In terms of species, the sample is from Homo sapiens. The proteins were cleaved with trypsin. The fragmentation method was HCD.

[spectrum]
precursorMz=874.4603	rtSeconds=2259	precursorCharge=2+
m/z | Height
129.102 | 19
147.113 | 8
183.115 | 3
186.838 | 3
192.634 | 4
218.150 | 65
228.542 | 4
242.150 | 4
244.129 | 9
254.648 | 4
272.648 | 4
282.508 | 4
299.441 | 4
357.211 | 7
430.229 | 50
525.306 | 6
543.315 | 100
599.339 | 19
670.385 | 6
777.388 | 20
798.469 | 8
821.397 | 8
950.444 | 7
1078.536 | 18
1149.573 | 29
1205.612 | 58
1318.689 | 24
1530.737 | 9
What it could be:
1. KDLEIAKEYDLPDAK (prob. 99%)
Mods: none
Elemental formula: C78H126N18O27
Monoisotopic mass: 1746.9040 Da
Precursor mass error: +1.2 ppm
Bond coverage: 10 of 14
From protein: Outer dynein arm-docking complex subunit 4 (ODAD4, Q96NG3)
Residues: 345-359
Precursor neutral mass: 1746.906 Da
Residues whose order the peaks leave open: K1-D2, E4-I5, Y9-D10, P12-D13
Peak labels: 543.315 [y5] | 218.150 [y2] | 1205.612 [b10] | 430.229 [y4] | 1149.573 [y10] | 1318.689 [b11] | 599.339 [b5] | 129.102 [y1-H2O] | 1078.536 [y9] | 244.129 [b2] | 147.113 [y1] | 821.397 [y7] | 798.469 [b7] | 950.444 [y8] | 357.211 [b3] | 670.385 [b6] | 525.306 [y5-H2O]